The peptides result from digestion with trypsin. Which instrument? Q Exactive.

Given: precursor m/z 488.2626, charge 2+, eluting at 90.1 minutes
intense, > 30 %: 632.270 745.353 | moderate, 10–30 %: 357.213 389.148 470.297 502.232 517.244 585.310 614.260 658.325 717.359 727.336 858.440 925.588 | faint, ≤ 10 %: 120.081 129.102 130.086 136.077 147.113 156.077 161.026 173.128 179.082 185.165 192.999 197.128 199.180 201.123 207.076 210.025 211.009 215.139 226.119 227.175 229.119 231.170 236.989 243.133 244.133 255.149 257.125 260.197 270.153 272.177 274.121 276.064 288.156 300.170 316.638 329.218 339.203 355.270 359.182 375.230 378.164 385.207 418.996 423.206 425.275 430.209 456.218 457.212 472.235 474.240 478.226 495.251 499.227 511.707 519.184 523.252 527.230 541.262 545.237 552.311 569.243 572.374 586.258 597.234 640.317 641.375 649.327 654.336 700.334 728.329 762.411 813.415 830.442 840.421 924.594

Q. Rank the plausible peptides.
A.
1) DKIC[+57.0215]DLLV: confident

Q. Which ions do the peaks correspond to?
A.
internal LL-CO 199.180
internal DL-CO 201.123
b2-H2O 226.119
internal LL 227.175
internal DL 229.119
y2 231.170
internal IC[+57.0215] 274.121
internal C[+57.0215]D 276.064
b5²⁺ 316.638
a3 329.218
b3-H2O 339.203
b3 357.213
internal IC[+57.0215]D 389.148
internal IC[+57.0215]DL 502.232
b4 517.244
b5-H2O 614.260
b5 632.270
a6 717.359
b6-NH3 728.329
b6 745.353
a7 830.442
b7-H2O 840.421
b7 858.440

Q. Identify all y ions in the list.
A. y2.

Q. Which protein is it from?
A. Inter-alpha-trypsin inhibitor heavy chain H1 (ITIH1, P19827), residues 265 to 272.

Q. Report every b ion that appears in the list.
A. b3, b4, b5, b6 and b7.

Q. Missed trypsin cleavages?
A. The sequence shows 1: after K2.